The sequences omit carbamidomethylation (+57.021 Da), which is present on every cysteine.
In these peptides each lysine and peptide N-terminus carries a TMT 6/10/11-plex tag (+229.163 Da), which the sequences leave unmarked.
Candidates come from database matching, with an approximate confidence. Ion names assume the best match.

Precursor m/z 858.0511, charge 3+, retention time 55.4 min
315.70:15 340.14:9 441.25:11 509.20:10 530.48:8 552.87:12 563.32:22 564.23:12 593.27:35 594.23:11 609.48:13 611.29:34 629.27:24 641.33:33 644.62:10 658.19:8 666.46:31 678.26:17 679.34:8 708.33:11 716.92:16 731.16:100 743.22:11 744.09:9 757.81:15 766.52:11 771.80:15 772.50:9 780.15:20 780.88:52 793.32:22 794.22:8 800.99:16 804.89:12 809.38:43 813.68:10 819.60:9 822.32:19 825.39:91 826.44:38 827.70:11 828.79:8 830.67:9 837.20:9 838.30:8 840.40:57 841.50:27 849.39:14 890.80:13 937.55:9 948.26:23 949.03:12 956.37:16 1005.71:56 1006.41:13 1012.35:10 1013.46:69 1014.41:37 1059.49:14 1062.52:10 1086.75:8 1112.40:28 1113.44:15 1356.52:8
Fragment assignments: [(563.32, "y(5)"), (678.26, "y(6) +D"), (793.32, "y(7) +D"), (956.37, "y(8) +Y"), (1013.46, "y(9) +G"), (1112.40, "y(10) +V"), (315.70, "b(3)++ +RED"), (509.20, "b(6)++ +EEE"), (552.87, "b(7)++ +S"), (609.48, "b(8)++ +L"), (666.46, "b(9)++ +N"), (731.16, "b(10)++ +E"), (809.38, "b(12)++ +VG"), (948.26, "b(14)++ +YD"), (1005.71, "b(15)++ +D"), (679.34, "y(6) 13C"), (794.22, "y(7) 13C"), (1014.41, "y(9) 13C"), (1113.44, "y(10) 13C")]
Match: REDEEESLNEVGYDDIGGCR[+0.9840]
Posterior probability: 0.30
Alternative assignments: REDEEESLN[+0.9840]EVGYDDIGGCR (prob. 0.15)
These differ only in where the modification sits.
Measured neutral mass: 2571.131 Da

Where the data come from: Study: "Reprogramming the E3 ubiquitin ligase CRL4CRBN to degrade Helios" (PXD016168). Sample: Homo sapiens. Recorded for this sample: run type: fraction series; strain: Jurkat; material: cells; health: T-cell acute lymphoblastic leukemia cell line; time: 4 hours; tmt channels: vehicle (DMSO) x3, ALV1 1 µM, ALV2 1 µM; fraction: 1. The peptides result from digestion with trypsin. The fragmentation method was CID, and the measurements were made on Orbitrap Fusion Lumos. Fragment tolerance: 0.5 m/z.